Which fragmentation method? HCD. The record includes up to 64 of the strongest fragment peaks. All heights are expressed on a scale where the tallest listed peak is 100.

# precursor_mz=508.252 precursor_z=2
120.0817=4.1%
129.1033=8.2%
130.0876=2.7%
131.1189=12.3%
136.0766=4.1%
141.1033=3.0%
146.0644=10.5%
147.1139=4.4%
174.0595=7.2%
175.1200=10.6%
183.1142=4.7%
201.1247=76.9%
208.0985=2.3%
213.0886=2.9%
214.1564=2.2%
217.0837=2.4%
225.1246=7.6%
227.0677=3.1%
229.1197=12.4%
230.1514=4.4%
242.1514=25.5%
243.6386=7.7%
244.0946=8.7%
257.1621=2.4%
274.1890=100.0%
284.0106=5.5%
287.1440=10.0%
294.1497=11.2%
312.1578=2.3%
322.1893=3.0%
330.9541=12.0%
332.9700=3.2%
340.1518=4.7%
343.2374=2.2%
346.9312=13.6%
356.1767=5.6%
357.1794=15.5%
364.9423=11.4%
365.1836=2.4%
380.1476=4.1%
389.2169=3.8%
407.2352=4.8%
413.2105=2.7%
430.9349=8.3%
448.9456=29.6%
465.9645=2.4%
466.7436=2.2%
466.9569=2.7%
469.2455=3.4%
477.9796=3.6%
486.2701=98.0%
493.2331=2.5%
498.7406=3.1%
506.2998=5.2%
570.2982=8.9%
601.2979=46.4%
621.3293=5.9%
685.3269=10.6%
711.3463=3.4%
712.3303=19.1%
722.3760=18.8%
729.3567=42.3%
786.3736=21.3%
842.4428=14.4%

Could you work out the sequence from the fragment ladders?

Precursor record: m/z 508.252 | charge 2+ | neutral mass 1014.489 Da.

y ions in order from the C-terminus, measured from water plus a proton (19.018):
y1 175.1200: +156.1022 = R
y2 274.1890: +99.0690 = V
y3 389.2169: +115.0279 = D
y4 486.2701: +97.0532 = P
y5 601.2979: +115.0278 = D
y6 729.3567: +128.0588 = Q
y7 842.4428: +113.0861 = L/I
From the final y ion to the whole peptide (MH+): 173.05 = M with the terminal +42.01

b series, read from the N-terminus, beginning at a proton (1.007):
b1 174.0595: +173.0522 = M with the terminal +42.01
b2 287.1440: +113.0845 = L/I

(ac)-MLQDPDVR matches; calculated mass 1014.480 Da. Telling L from I takes more than these masses.

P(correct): 0.99
Fragment assignments: 146.0644 a1 | 174.0595 b1 | 175.1200 y1 | 213.0886 int DP | 214.1564 int LQ-CO | 242.1514 int LQ | 243.6386 y4 2+ | 244.0946 int QD | 257.1621 y2-NH3 | 274.1890 y2 | 287.1440 b2 | 312.1578 int PDV | 356.1767 y6-H2O 2+ | 357.1794 int LQD | 365.1836 y6 2+ | 389.2169 y3 | 413.2105 y7-NH3 2+ | 469.2455 y4-NH3 | 486.2701 y4 | 601.2979 y5 | 711.3463 y6-H2O | 712.3303 y6-NH3 | 729.3567 y6 | 842.4428 y7